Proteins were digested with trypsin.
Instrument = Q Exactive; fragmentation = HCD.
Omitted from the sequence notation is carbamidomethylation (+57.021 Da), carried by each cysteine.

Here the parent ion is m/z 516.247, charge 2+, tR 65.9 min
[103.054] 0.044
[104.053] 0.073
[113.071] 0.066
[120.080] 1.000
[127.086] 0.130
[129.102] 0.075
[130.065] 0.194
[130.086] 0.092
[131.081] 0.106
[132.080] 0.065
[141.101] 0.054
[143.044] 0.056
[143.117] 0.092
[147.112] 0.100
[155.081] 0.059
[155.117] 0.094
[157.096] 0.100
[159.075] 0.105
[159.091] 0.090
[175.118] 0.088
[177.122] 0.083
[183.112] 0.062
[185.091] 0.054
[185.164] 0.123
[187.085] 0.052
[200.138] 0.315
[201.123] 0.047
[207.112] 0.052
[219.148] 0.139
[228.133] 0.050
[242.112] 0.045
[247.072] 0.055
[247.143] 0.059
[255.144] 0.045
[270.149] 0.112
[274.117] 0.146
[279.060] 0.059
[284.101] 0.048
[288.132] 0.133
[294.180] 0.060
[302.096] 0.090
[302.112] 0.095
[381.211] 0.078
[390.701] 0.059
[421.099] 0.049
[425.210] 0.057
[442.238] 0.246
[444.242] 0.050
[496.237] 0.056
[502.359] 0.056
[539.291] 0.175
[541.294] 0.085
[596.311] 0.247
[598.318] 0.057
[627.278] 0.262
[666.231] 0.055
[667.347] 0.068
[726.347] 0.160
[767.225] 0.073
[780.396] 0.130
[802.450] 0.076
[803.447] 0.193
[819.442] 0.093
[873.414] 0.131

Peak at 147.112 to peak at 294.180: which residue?
The gap comes to 147.068. The residue that fits is phenylalanine (F), residue mass 147.068.

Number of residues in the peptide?
Number of residues: 9.

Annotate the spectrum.
mz,ion
147.112,y1 +K
294.180,y2 +F
381.211,y3 +S
496.237,y4 +D
627.278,y5 +M
726.347,y6 +V
873.414,y7 +F
159.075,b2 +GT
129.102,y1-H2O
130.086,y1-NH3
288.132,b3-H2O
131.081,a2
104.053,immonium M
120.080,immonium F

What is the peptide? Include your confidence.
GTFVMDSFK
Estimated confidence: 0.99

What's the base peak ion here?
The ion immonium F gives the peak at m/z 120.080; it corresponds to the immonium ion of phenylalanine.

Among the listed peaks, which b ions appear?
b2.

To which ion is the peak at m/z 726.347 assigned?
That's y6 at m/z 726.347, in other words the last 6 residues (VMDSFK), charge 1+.

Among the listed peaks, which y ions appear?
y1, y2, y3, y4, y5, y6 and y7.